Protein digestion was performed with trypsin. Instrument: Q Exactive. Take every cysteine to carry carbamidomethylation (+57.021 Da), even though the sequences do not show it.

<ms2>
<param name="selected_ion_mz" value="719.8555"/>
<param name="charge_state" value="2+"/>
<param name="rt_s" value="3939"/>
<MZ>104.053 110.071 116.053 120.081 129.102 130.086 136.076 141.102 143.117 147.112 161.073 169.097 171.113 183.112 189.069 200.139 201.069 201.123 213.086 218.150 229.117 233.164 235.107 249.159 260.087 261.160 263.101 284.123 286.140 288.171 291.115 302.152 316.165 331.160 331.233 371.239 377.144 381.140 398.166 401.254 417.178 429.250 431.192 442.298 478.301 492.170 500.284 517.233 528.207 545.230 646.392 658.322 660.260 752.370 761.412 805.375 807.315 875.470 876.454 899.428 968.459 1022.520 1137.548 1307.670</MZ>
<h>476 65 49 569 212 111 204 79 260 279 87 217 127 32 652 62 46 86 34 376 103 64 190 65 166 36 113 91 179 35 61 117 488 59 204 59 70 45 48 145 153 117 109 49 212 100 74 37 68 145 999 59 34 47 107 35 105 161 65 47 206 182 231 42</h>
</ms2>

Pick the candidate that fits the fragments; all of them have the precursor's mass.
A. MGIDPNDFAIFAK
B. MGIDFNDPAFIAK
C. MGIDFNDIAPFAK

MGIDFNDPAFIAK, labeled B. Matched b and y fragment ions: 9 for A, 13 for B and 11 for C.

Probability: 99%
Labelled peaks: [(147.112, "y1"), (218.150, "y2"), (331.233, "y3"), (478.301, "y4"), (646.392, "y6"), (761.412, "y7"), (875.470, "y8"), (1022.520, "y9"), (1137.548, "y10"), (1307.670, "y12"), (189.069, "b2"), (302.152, "b3"), (417.178, "b4"), (129.102, "y1-H2O"), (130.086, "y1-NH3"), (200.139, "y2-H2O"), (201.123, "y2-NH3"), (161.073, "a2"), (141.102, "int PA-CO"), (143.117, "int GI-CO"), (169.097, "int PA"), (171.113, "int GI"), (213.086, "int DP"), (229.117, "int ID"), (233.164, "int FI-CO"), (235.107, "int DF-CO"), (261.160, "int FI"), (263.101, "int DF"), (284.123, "int DPA"), (286.140, "int GID"), (316.165, "int PAF"), (377.144, "int DFN"), (398.166, "int NDPA"), (429.250, "int PAFI"), (431.192, "int DPAF"), (492.170, "int DFND"), (500.284, "int PAFIA"), (104.053, "Imm-M"), (120.081, "Imm-F")]